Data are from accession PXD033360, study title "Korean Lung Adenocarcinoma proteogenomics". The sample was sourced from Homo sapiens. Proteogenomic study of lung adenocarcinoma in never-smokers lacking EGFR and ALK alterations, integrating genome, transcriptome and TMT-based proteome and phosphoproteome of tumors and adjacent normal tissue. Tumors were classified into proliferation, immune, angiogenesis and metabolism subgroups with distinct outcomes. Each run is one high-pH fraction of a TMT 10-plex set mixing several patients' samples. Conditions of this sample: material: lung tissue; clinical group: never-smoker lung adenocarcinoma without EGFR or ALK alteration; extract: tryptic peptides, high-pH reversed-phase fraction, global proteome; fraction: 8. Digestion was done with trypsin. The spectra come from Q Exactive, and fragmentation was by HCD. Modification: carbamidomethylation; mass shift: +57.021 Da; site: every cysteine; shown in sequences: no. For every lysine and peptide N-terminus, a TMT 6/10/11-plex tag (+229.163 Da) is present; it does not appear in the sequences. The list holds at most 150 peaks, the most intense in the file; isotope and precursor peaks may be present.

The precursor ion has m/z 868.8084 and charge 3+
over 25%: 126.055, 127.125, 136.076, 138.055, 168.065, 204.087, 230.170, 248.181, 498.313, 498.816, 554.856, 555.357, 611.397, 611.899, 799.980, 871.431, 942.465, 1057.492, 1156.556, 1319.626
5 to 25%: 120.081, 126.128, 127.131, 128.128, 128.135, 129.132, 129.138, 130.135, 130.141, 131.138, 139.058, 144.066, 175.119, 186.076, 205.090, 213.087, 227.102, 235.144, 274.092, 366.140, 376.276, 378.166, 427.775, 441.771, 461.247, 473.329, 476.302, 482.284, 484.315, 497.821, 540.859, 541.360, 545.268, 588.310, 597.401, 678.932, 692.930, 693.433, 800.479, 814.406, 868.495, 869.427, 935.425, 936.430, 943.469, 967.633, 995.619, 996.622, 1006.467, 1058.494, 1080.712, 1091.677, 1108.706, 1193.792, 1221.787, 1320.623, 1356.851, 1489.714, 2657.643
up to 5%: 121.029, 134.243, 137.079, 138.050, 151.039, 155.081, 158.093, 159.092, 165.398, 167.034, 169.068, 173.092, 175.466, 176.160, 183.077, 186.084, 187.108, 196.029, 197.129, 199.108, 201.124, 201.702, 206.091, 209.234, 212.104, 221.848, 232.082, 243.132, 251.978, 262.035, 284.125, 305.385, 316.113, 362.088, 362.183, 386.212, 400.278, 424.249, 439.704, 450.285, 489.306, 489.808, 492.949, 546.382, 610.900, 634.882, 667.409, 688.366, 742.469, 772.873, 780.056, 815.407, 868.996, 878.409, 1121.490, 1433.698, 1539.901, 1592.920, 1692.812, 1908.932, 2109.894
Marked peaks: 126.13 reporter ion; 127.13 reporter ion; 127.13 reporter ion; 128.13 reporter ion; 128.14 reporter ion; 129.13 reporter ion; 129.14 reporter ion; 130.14 reporter ion; 130.14 reporter ion; 131.14 reporter ion; 136.08 Imm-Y; 137.08 Imm-Y M+1; 158.09 y1-NH3; 175.12 y1; 230.17 cleaved tag; 284.13 int(GPE); 378.17 int(YVD); 386.21 y3-H2O; 439.70 y7^2+; 441.77 b6^2+; 489.31 b7-H2O^2+; 489.81 b7-H2O^2+ M+1; 498.31 b7^2+; 498.82 b7^2+ M+1; 554.86 b8^2+; 555.36 b8^2+ M+1; 588.31 y5-CH4SO; 611.40 b9^2+; 611.90 b9^2+ M+1; 667.41 b4-NH3; 692.93 b10^2+; 693.43 b10^2+ M+1; 742.47 b11^2+; 799.98 b12^2+; 800.48 b12^2+ M+1; 814.41 y7-CH4SO; 815.41 y7-CH4SO M+1; 871.43 y8-CH4SO; 878.41 y7; 935.43 y8; 936.43 y8 M+1; 942.47 y9-CH4SO; 943.47 y9-CH4SO M+1; 995.62 b7; 996.62 b7 M+1; 1006.47 y9; 1057.49 y10-CH4SO; 1058.49 y10-CH4SO M+1; 1080.71 a8; 1091.68 b8-NH3; 1108.71 b8; 1121.49 y10; 1156.56 y11-CH4SO; 1193.79 a9; 1221.79 b9; 1319.63 y12-CH4SO; 1320.62 y12-CH4SO M+1
ID: RIGQPTLLLYVDAGPETM(+15.99)TQR
Confidence: firm
Competing matches: none in contention
Bonds covered: 10 of 20 | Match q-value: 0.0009 | Taxon: Homo sapiens | Residues whose order the peaks leave open: R1-T6, P15-Q20